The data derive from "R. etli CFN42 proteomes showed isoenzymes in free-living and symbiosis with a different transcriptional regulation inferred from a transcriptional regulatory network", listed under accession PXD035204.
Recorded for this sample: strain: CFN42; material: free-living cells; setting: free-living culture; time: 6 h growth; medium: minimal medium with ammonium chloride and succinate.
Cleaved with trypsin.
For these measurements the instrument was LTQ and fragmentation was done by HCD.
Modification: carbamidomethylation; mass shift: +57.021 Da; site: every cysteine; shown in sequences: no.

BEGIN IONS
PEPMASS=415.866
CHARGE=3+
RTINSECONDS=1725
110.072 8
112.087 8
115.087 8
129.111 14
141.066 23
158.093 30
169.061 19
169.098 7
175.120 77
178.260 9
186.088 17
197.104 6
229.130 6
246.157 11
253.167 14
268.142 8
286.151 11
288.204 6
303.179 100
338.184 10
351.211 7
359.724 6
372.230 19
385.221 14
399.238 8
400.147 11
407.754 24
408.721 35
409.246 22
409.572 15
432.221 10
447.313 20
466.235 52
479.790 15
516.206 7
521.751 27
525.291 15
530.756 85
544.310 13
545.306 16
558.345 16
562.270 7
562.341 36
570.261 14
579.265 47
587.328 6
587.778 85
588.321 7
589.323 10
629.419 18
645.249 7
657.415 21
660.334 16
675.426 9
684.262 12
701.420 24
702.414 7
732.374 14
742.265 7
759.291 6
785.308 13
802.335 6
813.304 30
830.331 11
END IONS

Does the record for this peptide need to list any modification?
No modification to report.

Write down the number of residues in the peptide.
Length: 11 residues.

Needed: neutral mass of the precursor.
It comes to 1244.576 Da, via (m/z − 1.00728) × 3.

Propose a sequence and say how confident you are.
ANEDRDEIGAR (99%)

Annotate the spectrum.
  112.087 Imm-R-NH3
  158.093 a2
  169.061 b2-NH3
  175.120 y1
  186.088 b2
  229.130 y2-NH3
  246.157 y2
  286.151 y3-NH3
  303.179 y3
  399.238 y4-NH3
  408.721 y7++
  466.235 y8++
  516.206 internal EDRD
  521.751 y9-H2O++
  530.756 y9++
  545.306 y5
  579.265 y10-NH3++
  587.778 y10++
  660.334 y6
  684.262 b6-NH3
  802.335 a7
  813.304 b7-NH3
  830.331 b7

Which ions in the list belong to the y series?
y1, y2, y3, y5, y6, y7, y8, y9 and y10.

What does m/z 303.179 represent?
m/z 303.179 is identified as y3, representing the last 3 residues (GAR), charge 1+.